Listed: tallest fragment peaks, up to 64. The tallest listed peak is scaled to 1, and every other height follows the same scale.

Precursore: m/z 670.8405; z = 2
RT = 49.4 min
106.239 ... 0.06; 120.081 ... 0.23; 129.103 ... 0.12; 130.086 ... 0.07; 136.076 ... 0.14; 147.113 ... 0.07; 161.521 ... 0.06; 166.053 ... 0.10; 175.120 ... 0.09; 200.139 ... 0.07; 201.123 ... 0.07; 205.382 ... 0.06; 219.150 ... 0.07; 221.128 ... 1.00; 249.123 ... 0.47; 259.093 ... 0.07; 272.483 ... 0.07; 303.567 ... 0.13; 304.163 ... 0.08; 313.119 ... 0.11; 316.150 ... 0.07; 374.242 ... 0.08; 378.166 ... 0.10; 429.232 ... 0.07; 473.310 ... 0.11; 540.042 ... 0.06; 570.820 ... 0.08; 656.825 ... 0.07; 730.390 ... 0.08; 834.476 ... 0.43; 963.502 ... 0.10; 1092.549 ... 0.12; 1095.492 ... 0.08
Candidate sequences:
- TFEEPTYVNLK (prob. 99%)
Calculated monoisotopic mass: 1339.6660 Da
Precursor error: +0.3 ppm
Specificity: one end was not made by the enzyme
Order not shown by the fragments: T1-F2, P5-Y7, N9-L10
Annotation:
106.239 ... 0.06 = none; 120.081 ... 0.23 = F immonium; 129.103 ... 0.12 = y1-18; 130.086 ... 0.07 = y1-17; 136.076 ... 0.14 = Y immonium; 147.113 ... 0.07 = y1; 161.521 ... 0.06 = none; 166.053 ... 0.10 = none; 175.120 ... 0.09 = none; 200.139 ... 0.07 = none; 201.123 ... 0.07 = none; 205.382 ... 0.06 = none; 219.150 ... 0.07 = none; 221.128 ... 1.00 = a2; 249.123 ... 0.47 = b2; 259.093 ... 0.07 = internal EE; 272.483 ... 0.07 = none; 303.567 ... 0.13 = none; 304.163 ... 0.08 = none; 313.119 ... 0.11 = none; 316.150 ... 0.07 = none; 374.242 ... 0.08 = y3; 378.166 ... 0.10 = b3; 429.232 ... 0.07 = none; 473.310 ... 0.11 = y4; 540.042 ... 0.06 = none; 570.820 ... 0.08 = none; 656.825 ... 0.07 = none; 730.390 ... 0.08 = none; 834.476 ... 0.43 = y7; 963.502 ... 0.10 = y8; 1092.549 ... 0.12 = y9; 1095.492 ... 0.08 = none

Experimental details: Sampled organism(s): Bos taurus. Recorded for this sample: strain: German Holstein; material: kidney cortex and medulla; medium: total mixed ration, 15% crude protein. enzyme=trypsin. The mass spectrometer was Q Exactive HF.